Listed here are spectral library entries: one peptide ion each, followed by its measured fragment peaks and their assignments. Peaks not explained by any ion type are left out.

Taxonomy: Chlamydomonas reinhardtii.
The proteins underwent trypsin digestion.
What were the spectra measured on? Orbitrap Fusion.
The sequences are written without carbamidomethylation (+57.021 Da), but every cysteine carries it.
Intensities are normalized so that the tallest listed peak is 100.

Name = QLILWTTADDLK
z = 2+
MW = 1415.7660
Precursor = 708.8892
m/z	Int. [%]	assignment
101.07	21.6	a1+
147.11	26.3	y1+
159.09	20.4	W immonium
214.15	100.0	a2+
224.14	38.5	b2-H2O+
227.18	18.4	LI internal
242.15	69.7	b2+
260.20	29.3	y2+
337.22	19.6	b3-H2O+
338.21	22.0	b3-NH3+
355.23	30.5	b3+
763.38	89.4	y7+
949.45	38.8	y8+
1062.54	84.2	y9+
1175.61	37.4	y10+
END
Confidence in the match: almost certain

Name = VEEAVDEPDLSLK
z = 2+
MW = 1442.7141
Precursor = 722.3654
m/z	Int. [%]	assignment
102.06	10.9	E immonium
129.10	15.5	y1-H2O+
147.11	12.0	y1+
201.12	79.5	a2+
213.09	9.1	PD internal
229.12	100.0	b2+
245.08	9.7	DE internal
326.17	11.7	PDL internal
330.13	16.2	EEA internal
347.23	15.2	y3+
358.16	34.6	b3+
429.19	31.9	b4+
460.31	13.7	y4+
672.39	76.4	y6+
801.44	12.5	y7+
916.46	72.9	y8+
1015.52	39.2	y9+
1086.56	17.0	y10+
1215.60	38.2	y11+
END
Confidence in the match: almost certain

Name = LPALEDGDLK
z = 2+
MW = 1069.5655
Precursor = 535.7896
m/z	Int. [%]	assignment
86.10	100.0	L/I immonium
147.11	17.9	y1+
211.14	20.9	b2+
260.20	24.9	y2+
282.18	18.8	b3+
479.25	64.3	y9++
789.40	18.3	y7+
860.43	23.8	y8+
END
Confidence in the match: almost certain